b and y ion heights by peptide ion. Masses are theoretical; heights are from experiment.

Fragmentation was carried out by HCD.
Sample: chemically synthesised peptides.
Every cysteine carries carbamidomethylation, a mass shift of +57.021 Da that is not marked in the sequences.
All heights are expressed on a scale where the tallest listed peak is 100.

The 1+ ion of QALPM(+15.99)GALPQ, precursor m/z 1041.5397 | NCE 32
147.076[6] "y1"
200.103[15] "b2"
244.129[98] "y2"
313.187[36] "b3"
357.213[24] "y3"
557.275[19] "b5"
614.297[35] "b6"
685.334[96] "b7"
729.360[100] "y7"
798.418[68] "b8"
842.444[6] "y8"

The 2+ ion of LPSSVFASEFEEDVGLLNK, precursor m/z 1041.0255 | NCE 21
147.113[10] "y1"
211.144[12] "b2"
261.156[58] "y2"
298.176[19] "b3"
374.240[60] "y3"
385.208[13] "b4"
484.277[98] "b5"
487.324[18] "y4"
544.345[79] "y5"
631.345[58] "b6"
643.414[59] "y6"
702.382[74] "b7"
758.441[31] "y7"
789.414[24] "b8"
799.391[6] "y14²⁺"
887.483[28] "y8"
918.457[37] "b9"
935.957[9] "y17²⁺"
984.483[58] "y18²⁺"
1016.526[39] "y9"
1065.525[21] "b10"
1163.594[62] "y10"
1194.568[19] "b11"
1292.637[37] "y11"
1323.610[14] "b12"
1379.669[81] "y12"
1438.637[31] "b13"
1450.706[71] "y13"
1537.706[33] "b14"
1594.727[14] "b15"
1597.774[100] "y14"
1696.843[10] "y15"
1707.811[22] "b16"
1783.875[11] "y16"
1820.895[14] "b17"
1870.907[8] "y17"

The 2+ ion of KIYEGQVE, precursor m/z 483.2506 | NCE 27
148.060[88] "y1"
242.186[4] "b2"
247.129[42] "y2"
296.160[1] "b5²⁺"
360.190[10] "b6²⁺"
375.187[1] "y3"
405.250[8] "b3"
409.724[2] "b7²⁺"
432.209[4] "y4"
534.292[13] "b4"
561.251[2] "y5"
591.314[8] "b5"
719.372[100] "b6"
724.315[3] "y6"
818.441[53] "b7"

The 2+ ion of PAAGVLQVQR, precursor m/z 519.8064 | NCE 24
169.097[100] "b2"
175.119[24] "y1"
240.134[45] "b3"
297.156[21] "b4"
303.178[8] "y2"
396.224[42] "b5"
402.246[7] "y3"
509.308[9] "b6"
530.305[28] "y4"
643.389[47] "y5"
742.457[14] "y6"
799.478[25] "y7"
870.516[63] "y8"
941.553[21] "y9"

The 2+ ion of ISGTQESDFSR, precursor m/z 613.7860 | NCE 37
175.119[44] "y1"
201.123[36] "b2"
258.145[6] "b3"
262.151[16] "y2"
409.219[76] "y3"
524.246[24] "y4"
611.278[89] "y5"
740.321[100] "y6"
868.380[57] "y7"
969.427[15] "y8"
1026.449[78] "y9"
1113.481[99] "y10"

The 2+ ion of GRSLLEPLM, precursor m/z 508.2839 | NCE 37
150.058[20] "y1"
214.130[2] "b2"
263.142[7] "y2"
264.169[1] "b5²⁺"
301.162[1] "b3"
328.690[2] "b6²⁺"
360.195[8] "y3"
377.216[7] "b7²⁺"
414.246[6] "b4"
527.330[18] "b5"
656.373[100] "b6"
753.425[4] "b7"
866.509[11] "b8"

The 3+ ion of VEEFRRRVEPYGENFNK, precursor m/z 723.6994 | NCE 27
147.113[57] "y1"
229.118[4] "b2"
261.156[61] "y2"
408.224[17] "y3"
487.270[13] "b7²⁺"
522.267[20] "y4"
536.804[8] "b8²⁺"
601.325[97] "b9²⁺"
661.330[5] "b5"
676.833[12] "y11²⁺"
708.331[7] "y6"
731.383[11] "b11²⁺"
754.884[7] "y12²⁺"
759.894[14] "b12²⁺"
824.416[60] "b13²⁺"
832.934[9] "y13²⁺"
881.437[83] "b14²⁺"
954.971[81] "b15²⁺"
968.447[42] "y8"
1011.993[100] "b16²⁺"

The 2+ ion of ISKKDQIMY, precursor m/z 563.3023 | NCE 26
182.081[26] "y1"
201.123[15] "b2"
313.122[51] "y2"
329.218[2] "b3"
407.245[17] "b7²⁺"
426.206[1] "y3"
457.313[2] "b4"
463.244[14] "y7²⁺"
472.765[100] "b8²⁺"
506.760[36] "y8²⁺"
572.340[5] "b5"
700.399[21] "b6"
797.386[11] "y6"
813.483[60] "b7"
925.481[16] "y7"
944.523[21] "b8"
1012.513[21] "y8"

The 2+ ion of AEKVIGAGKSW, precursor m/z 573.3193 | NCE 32
201.087[12] "b2"
205.097[25] "y1"
271.171[3] "b5²⁺"
292.129[31] "y2"
329.182[26] "b3"
420.224[11] "y3"
428.250[100] "b4"
471.274[11] "b10²⁺"
473.279[39] "y9²⁺"
477.246[19] "y4"
537.801[5] "y10²⁺"
541.334[26] "b5"
548.283[12] "y5"
598.356[7] "b6"
605.304[71] "y6"
669.393[8] "b7"
718.388[87] "y7"
726.414[6] "b8"
817.457[34] "y8"
854.509[11] "b9"
941.541[6] "b10"
945.552[11] "y9"

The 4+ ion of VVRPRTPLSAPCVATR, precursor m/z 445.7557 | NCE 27
174.106[1] "y3²⁺"
175.119[4] "y1"
223.640[1] "y4²⁺"
276.167[6] "y2"
303.655[1] "y5²⁺"
336.210[1] "b9³⁺"
347.204[38] "y3"
352.181[16] "y6²⁺"
355.245[1] "b3"
392.240[1] "b11³⁺"
431.216[1] "y8²⁺"
445.584[3] "b12³⁺"
446.272[39] "y4"
460.295[2] "b8²⁺"
503.811[10] "b9²⁺"
539.330[100] "b10²⁺"
586.808[1] "y11²⁺"
587.856[2] "b11²⁺"
606.303[10] "y5"
667.872[27] "b12²⁺"
703.356[3] "y6"
717.406[2] "b13²⁺"

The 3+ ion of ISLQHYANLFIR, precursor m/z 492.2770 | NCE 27
175.119[3] "y1"
201.123[8] "b2"
218.139[1] "y3²⁺"
274.681[1] "y4²⁺"
288.203[3] "y2"
290.166[1] "b5²⁺"
371.698[1] "b6²⁺"
407.216[1] "b7²⁺"
435.271[9] "y3"
448.753[1] "y7²⁺"
464.238[1] "b8²⁺"
517.283[20] "y8²⁺"
520.780[1] "b9²⁺"
548.355[4] "y4"
579.325[1] "b5"
581.312[5] "y9²⁺"
637.854[22] "y10²⁺"
662.398[7] "y5"
681.370[100] "y11²⁺"
733.436[11] "y6"
742.388[1] "b6"
813.425[1] "b7"
896.499[12] "y7"
927.468[3] "b8"
1033.558[8] "y8"
1040.552[1] "b9"
1161.616[1] "y9"
1187.621[1] "b10"

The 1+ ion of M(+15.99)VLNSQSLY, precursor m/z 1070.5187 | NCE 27
182.081[3] "y1"
247.111[64] "b2"
295.165[2] "y2"
360.195[100] "b3"
382.197[5] "y3"
474.238[64] "b4"
510.256[11] "y4"
561.270[65] "b5"
597.288[8] "y5"
689.329[36] "b6"
711.331[12] "y6"
776.361[44] "b7"
824.415[15] "y7"
889.445[20] "b8"